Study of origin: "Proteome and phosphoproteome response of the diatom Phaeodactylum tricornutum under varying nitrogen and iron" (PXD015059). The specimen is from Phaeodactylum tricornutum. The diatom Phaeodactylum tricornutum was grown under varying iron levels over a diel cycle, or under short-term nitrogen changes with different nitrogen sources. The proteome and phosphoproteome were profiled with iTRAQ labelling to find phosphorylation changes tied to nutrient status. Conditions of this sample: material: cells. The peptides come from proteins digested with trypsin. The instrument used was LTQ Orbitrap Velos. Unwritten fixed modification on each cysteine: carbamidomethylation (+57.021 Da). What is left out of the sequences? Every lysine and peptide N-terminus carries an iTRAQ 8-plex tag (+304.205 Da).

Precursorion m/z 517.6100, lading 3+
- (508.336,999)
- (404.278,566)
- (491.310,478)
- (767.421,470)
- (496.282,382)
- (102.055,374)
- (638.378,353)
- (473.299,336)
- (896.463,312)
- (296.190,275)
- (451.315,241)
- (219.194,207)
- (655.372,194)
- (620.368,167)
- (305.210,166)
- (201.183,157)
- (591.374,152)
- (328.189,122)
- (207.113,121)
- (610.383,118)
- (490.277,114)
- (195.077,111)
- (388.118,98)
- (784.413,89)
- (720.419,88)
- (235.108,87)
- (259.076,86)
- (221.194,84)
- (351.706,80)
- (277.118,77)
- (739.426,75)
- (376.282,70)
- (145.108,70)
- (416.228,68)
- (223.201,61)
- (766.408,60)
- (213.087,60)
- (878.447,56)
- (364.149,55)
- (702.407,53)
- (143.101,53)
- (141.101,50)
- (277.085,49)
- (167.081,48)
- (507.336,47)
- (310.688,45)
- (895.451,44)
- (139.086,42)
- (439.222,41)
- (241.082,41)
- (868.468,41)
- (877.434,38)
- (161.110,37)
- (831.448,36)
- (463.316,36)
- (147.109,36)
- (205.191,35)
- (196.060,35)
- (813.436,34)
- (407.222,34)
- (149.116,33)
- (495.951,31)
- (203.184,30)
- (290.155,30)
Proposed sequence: VSFEEM(+15.99)GK
Estimated probability: 90%
Other possibilities: none
Calculated mass: 1549.8272 Da
Precursor mass error: -12.2 ppm
Source protein: HMG box domain-containing protein (PHATRDRAFT_50240, B7GDF0)
Protein positions: 83-90
Measured neutral mass: 1549.808 Da
Peak assignments: y1+ = 451.315 | y2+ = 508.336 | y3+ = 655.372 | y3++ = 328.189 | y4+ = 784.413 | b1+ = 404.278 | b2+ = 491.310 | b3+ = 638.378 | b4+ = 767.421 | b5+ = 896.463 | y3-CH4SO+ = 591.374 | y3-CH4SO++ = 296.190 | y4-CH4SO+ = 720.419 | y4-H2O+ = 766.408 | y5-H2O+ = 895.451 | b2-H2O+ = 473.299 | b3-H2O+ = 620.368 | b5-H2O+ = 878.447 | a1+ = 376.282 | a2+ = 463.316 | a3+ = 610.383 | a4+ = 739.426 | a5+ = 868.468 | precursor-CH4SO+++ = 496.282 | int(SF-CO) = 207.113 | int(SF) = 235.108 | int(EM(+15.99)) = 277.085 | int(FE) = 277.118 | int(SFE) = 364.149 | Imm-E = 102.055 | cleaved tag = 305.210